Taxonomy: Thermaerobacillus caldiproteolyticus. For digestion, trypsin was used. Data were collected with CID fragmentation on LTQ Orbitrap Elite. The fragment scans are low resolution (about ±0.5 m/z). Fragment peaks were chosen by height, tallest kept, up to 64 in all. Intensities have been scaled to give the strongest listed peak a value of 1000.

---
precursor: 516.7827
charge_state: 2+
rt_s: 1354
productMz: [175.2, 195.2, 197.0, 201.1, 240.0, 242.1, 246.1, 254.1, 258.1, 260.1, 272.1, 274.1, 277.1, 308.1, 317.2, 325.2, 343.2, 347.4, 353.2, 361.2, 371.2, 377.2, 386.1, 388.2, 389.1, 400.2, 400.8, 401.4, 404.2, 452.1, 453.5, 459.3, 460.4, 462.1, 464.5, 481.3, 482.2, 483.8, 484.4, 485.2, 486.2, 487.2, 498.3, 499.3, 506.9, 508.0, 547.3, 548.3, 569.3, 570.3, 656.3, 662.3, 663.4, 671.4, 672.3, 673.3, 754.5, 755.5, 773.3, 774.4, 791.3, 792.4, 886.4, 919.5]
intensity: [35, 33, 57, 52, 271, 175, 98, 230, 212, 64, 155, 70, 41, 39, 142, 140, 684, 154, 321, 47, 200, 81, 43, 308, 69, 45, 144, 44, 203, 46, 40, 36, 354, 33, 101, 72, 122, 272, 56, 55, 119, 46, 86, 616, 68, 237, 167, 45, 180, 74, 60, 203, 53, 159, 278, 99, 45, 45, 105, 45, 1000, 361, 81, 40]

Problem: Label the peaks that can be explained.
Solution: 377.2 = y3; 547.3 = y5; 274.1 = y5(2+); 662.3 = y6; 791.3 = y7; 919.5 = y8; 460.4 = y8(2+); 242.1 = b2; 371.2 = b3; 486.2 = b4; 272.1 = b5(2+); 656.3 = b6; 886.4 = b8; 258.1 = y2-H2O; 773.3 = y7-H2O; 353.2 = b3-H2O; 343.2 = a3; 508.0 = precursor-H2O(2+); 487.2 = b4+i; 548.3 = y5+i; 663.4 = y6+i; 792.4 = y7+i

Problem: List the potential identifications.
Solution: LKEDGITEK (99%)

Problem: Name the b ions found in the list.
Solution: b2, b3, b4, b5, b6 and b8.